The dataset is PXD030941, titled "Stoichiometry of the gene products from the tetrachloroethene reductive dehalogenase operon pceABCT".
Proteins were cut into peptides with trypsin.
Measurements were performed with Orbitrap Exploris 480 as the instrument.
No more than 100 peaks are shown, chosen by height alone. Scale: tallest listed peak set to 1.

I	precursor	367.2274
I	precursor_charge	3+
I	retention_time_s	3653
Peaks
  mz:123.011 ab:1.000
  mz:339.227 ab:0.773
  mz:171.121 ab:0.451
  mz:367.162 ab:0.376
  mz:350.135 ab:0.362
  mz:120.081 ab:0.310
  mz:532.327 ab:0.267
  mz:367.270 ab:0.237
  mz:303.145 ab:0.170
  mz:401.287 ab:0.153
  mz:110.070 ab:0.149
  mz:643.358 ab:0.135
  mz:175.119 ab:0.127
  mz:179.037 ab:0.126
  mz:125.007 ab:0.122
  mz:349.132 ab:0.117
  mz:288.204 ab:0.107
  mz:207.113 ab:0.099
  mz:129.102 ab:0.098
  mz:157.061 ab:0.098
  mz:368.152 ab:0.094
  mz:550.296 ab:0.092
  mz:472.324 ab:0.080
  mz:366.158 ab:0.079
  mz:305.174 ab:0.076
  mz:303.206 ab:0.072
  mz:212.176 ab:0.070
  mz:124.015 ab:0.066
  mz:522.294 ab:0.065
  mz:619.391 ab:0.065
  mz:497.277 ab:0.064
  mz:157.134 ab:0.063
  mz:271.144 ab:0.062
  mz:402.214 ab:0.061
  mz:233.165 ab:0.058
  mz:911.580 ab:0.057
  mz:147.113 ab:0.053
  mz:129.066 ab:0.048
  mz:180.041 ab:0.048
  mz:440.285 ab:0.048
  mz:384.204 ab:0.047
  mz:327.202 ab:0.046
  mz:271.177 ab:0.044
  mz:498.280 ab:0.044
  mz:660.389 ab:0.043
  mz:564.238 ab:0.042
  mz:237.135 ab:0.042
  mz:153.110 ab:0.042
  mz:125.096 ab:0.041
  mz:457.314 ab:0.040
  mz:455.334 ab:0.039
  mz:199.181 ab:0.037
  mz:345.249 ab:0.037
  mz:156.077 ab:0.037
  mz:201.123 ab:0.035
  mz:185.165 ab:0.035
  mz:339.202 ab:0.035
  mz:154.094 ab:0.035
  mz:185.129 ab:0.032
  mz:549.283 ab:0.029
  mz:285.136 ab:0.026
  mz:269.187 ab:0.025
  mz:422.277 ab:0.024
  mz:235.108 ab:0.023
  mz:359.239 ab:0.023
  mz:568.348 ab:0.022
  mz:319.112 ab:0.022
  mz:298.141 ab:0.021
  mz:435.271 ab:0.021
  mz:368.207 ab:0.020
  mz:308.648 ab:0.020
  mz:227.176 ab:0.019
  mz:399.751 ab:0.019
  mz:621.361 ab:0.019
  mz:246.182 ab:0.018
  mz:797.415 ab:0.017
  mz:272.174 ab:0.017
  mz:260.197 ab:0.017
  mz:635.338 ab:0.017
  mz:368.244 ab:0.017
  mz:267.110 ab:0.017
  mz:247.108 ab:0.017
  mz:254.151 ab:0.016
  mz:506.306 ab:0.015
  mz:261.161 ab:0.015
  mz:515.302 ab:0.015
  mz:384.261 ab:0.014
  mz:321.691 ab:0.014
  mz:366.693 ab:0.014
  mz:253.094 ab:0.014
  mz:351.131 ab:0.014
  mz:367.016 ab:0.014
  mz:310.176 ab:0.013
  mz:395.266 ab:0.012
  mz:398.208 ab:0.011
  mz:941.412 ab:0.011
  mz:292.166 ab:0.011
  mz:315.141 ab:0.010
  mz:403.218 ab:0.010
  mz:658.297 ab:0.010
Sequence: KTPLQMLLR
Assignment confidence: 99%
Competing matches: none found
Molecular formula: C49H90N14O12S
Mass error: +1.8 ppm
Share of listed intensity explained: 13%
Cleavages seen: 6 of 8
Neutral mass: 1098.660 Da
Annotation: 175.119 = y1; 288.204 = y2; 401.287 = y3; 532.327 = y4; 660.389 = y5; 327.202 = b3; 440.285 = b4; 568.348 = b5; 271.177 = y2-NH3; 384.261 = y3-NH3; 515.302 = y4-NH3; 643.358 = y5-NH3; 310.176 = b3-NH3; 422.277 = b4-H2O